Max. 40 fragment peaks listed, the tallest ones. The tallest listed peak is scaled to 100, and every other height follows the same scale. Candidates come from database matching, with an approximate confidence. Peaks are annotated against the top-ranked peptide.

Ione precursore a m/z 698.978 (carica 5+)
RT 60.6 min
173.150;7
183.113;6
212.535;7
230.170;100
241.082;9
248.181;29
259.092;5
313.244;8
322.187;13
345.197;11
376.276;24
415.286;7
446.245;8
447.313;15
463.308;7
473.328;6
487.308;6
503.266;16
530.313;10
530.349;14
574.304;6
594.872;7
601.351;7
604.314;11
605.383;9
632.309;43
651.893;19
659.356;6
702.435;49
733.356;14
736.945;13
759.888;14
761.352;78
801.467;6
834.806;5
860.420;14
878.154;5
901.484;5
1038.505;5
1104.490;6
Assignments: y1 +K(tmt) = 376.276; y2 +A = 447.313; y4 +GT = 605.383; y5 +P = 702.435; y6^2+ +K(tmt) = 530.349; y7^2+ +E = 594.872; y8^2+ +N = 651.893; y10^2+ +GL = 736.945; y11^2+ +E = 801.467; y17^3+ = 834.806; b1 +(tmt)-D = 345.197; b2 +T = 446.245; b3 +G = 503.266; b4 +E = 632.309; b5 +E = 761.352; b6 +V = 860.420; b8 +ED = 1104.490; b10^2+ +GK(tmt) = 759.888; b15^2+ = 1038.505; a4 = 604.314; a5 = 733.356; internal-EE-18 = 241.082; internal-EE = 259.092; internal-GK(tmt) = 415.286; internal-EK(tmt) = 487.308; internal-DGK(tmt) = 530.313; internal-NEK(tmt) = 601.351; internal-EDGK(tmt) = 659.356; tag ion = 230.170
Call: (tmt)-DTGEEVEDGK(tmt)IEEEGLNEK(tmt)PGTAK(tmt)
Certainty: confident
Calculated monoisotopic mass: 3489.8498 Da; Backbone bonds with an ion: 19 of 23; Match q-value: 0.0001; Source protein: High mobility group nucleosome-binding domain-containing protein 5 (Hmgn5, Q9JL35); Location: 143-166; Organism: Mus musculus; Order taken from the database: G9-K10, I11-E13, G21-T22

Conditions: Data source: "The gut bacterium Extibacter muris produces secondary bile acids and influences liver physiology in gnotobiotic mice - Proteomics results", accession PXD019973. The sample was sourced from Mus musculus. Conditions of this sample: material: liver. Digestion: trypsin. The measurements were made on Q Exactive HF.